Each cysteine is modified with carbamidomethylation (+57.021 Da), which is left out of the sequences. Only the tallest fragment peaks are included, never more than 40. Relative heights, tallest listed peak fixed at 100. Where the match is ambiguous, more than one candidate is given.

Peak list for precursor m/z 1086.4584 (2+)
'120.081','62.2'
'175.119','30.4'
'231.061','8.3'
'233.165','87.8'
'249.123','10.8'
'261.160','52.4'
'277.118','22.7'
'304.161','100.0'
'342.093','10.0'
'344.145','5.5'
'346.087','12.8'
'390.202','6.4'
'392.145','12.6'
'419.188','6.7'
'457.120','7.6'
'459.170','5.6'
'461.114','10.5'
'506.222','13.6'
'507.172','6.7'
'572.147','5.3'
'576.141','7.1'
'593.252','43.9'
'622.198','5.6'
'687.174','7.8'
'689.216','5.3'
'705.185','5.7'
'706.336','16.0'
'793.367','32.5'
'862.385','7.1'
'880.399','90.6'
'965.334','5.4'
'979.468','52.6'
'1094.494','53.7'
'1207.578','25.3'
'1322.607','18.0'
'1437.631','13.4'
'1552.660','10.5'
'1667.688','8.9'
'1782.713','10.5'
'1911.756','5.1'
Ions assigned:
y_2 304.161
y_8 880.399
a_2 233.165
imm. F 120.081
y_10 1094.494
y_9 979.468
b_2 261.160
y_5 593.252
y_7 793.367
y_1 175.119
y_11 1207.578
internal FE 277.118
y_12 1322.607
y_6 706.336
y_4 506.222
y_13 1437.631
internal DDD 346.087
internal FED 392.145
internal FE-28 249.123
y_16 1782.713
y_14 1552.660
internal DDDD 461.114
y_15 1667.688
internal DD 231.061
y_8-18 862.385
y_3 419.188
internal FEDD 507.172
b_3 390.202
internal DDDL 459.170
internal DDL 344.145
b_8 965.334
y_17 1911.756
Top candidate: IFEDDDDDLDVSSLSSDER (confidence 0.99)
Modified residues: none; Elemental formula: C88H134N22O42; Theoretical neutral mass: 2170.9026 Da; Mass error: -0.2 ppm; Intensity explained: 94%; Bonds covered: 17 of 18; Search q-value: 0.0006; Protein match: UDP-glucose:glycoprotein glucosyltransferase (LOC118262403, A0A9R0CUB4); Residues: 938-956; Species: Spodoptera frugiperda; Residues whose order the peaks leave open: I1-F2

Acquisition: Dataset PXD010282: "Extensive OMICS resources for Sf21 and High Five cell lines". Species listed for the study: Spodoptera frugiperda and Trichoplusia ni. Sample conditions: strain: Sf21; material: cells; extract: tryptic peptides, high pH reversed-phase prefractionated; method: MaxQuant Andromeda peak list, HCD FTMS. The peptides come from proteins digested with trypsin. Charge deconvolution was applied to those fragments whose charge was readable.